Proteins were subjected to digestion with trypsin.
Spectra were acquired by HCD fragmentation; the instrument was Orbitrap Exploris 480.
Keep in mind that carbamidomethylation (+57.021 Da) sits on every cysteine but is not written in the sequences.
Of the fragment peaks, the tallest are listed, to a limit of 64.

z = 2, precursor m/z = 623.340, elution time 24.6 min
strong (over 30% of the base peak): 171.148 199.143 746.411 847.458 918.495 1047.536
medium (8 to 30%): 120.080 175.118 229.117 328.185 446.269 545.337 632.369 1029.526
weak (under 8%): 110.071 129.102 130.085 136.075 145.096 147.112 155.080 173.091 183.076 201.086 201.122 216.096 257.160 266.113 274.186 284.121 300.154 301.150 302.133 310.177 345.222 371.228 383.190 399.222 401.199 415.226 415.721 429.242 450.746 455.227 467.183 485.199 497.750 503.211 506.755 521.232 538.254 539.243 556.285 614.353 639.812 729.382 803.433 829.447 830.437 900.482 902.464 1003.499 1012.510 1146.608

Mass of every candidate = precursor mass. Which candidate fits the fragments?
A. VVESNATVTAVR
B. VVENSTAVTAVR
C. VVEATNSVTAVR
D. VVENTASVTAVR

Chosen: C (VVEATNSVTAVR).

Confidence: 99%
Interpreted peaks:
| m/z | ion |
|---|---|
| 145.096 | AT-CO internal |
| 155.080 | AT-H2O internal |
| 171.148 | a2 |
| 173.091 | AT internal |
| 175.118 | y1 |
| 183.076 | EA-H2O internal |
| 199.143 | b2 |
| 201.086 | EA internal |
| 201.122 | VT internal |
| 216.096 | TN internal |
| 229.117 | VE internal |
| 257.160 | y2-NH3 |
| 274.186 | y2 |
| 284.121 | EAT-H2O internal |
| 300.154 | VEA internal |
| 301.150 | NSV internal |
| 302.133 | EAT internal |
| 310.177 | b3-H2O |
| 328.185 | b3 |
| 345.222 | y3 |
| 371.228 | a4 |
| 399.222 | b4 |
| 401.199 | VEAT internal |
| 415.226 | y8-H2O++ |
| 415.721 | y8-NH3++ |
| 429.242 | y4-NH3 |
| 446.269 | y4 |
| 450.746 | y9-H2O++ |
| 545.337 | y5 |
| 614.353 | y6-H2O |
| 632.369 | y6 |
| 729.382 | y7-NH3 |
| 746.411 | y7 |
| 829.447 | y8-H2O |
| 830.437 | y8-NH3 |
| 847.458 | y8 |
| 900.482 | y9-H2O |
| 918.495 | y9 |
| 1029.526 | y10-H2O |
| 1047.536 | y10 |
| 1146.608 | y11 |